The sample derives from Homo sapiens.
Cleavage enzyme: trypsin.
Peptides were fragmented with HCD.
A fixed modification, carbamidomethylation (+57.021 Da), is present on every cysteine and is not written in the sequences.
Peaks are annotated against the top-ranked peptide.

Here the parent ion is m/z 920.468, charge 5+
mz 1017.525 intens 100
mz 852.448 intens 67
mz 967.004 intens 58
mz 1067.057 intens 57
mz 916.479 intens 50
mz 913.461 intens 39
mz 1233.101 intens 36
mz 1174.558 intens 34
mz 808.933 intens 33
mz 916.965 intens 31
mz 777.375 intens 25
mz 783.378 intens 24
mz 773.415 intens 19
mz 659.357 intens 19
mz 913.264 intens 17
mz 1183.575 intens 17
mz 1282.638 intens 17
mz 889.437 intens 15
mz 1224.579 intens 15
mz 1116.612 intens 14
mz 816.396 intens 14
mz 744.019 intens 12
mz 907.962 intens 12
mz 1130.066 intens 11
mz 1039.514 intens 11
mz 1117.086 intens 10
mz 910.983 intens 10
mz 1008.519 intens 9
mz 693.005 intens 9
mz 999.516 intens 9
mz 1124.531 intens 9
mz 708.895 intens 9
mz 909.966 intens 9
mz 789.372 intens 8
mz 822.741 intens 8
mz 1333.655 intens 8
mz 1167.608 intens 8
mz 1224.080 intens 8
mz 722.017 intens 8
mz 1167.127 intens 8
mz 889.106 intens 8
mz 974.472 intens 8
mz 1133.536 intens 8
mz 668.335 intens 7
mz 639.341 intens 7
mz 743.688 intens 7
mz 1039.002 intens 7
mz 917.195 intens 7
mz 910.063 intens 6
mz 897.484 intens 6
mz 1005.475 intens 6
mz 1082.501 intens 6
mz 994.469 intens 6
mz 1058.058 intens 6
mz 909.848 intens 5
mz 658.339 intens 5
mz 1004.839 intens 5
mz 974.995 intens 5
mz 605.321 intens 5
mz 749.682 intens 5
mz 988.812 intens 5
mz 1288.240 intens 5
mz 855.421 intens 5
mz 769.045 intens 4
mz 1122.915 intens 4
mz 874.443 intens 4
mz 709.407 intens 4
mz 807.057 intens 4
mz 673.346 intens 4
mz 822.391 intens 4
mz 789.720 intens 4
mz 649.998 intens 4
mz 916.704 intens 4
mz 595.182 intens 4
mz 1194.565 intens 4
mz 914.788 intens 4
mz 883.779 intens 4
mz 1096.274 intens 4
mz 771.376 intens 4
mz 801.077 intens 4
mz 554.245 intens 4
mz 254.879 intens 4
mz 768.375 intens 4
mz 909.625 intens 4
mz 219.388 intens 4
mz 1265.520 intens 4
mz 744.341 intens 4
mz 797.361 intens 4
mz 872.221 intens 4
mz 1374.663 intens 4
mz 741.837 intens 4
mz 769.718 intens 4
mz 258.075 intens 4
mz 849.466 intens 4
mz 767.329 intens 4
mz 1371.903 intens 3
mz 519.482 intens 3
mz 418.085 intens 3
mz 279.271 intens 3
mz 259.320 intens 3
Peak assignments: y12 2+ (659.357); y13 2+ (708.895); y14 2+ (773.415); y15 2+ (808.933); y16 2+ (852.448); y17 2+ (916.479); y18 2+ (967.004); y19 2+ (1017.525); y20 2+ (1067.057); y21 2+ (1116.612); y22 2+ (1167.127); b14 2+ (909.966); b15 2+ (974.472); b15 3+ (649.998); b16 2+ (1039.002); b16 3+ (693.005); b17 2+ (1082.501); b17 3+ (722.017); b19 2+ (1183.575); b19 3+ (789.372); b20 2+ (1233.101); b20 3+ (822.391); b21 2+ (1282.638); b21 3+ (855.421); b22 3+ (889.106); b25 3+ (994.469); y17-NH3 2+ (907.962); y19-H2O 2+ (1008.519); y20-H2O 2+ (1058.058); b18-NH3 2+ (1124.531); b19-H2O 2+ (1174.558); b20-H2O 2+ (1224.080); b20-NH3 2+ (1224.579); b23-H2O 2+ (1374.663); b22 3+ iso1 (889.437)
Possible identities:
1. KNREELDKYWSQQIEESTTVVTTQSAEVGAAETTLTELRR selected as M+1 - fairly high
Modified residues: none; Chemical formula: C195H318N56O72; Calculated mass: 4596.2944 Da; Cleavages seen: 15 of 39; From protein: Keratin, type I cytoskeletal 18 (KRT18, P05783); Protein positions: 262-301; Protein's organism: Homo sapiens; Neutral mass: 4597.304 Da (M+1 peak); Order not fixed by the main ion series: K1-I14, G29-R40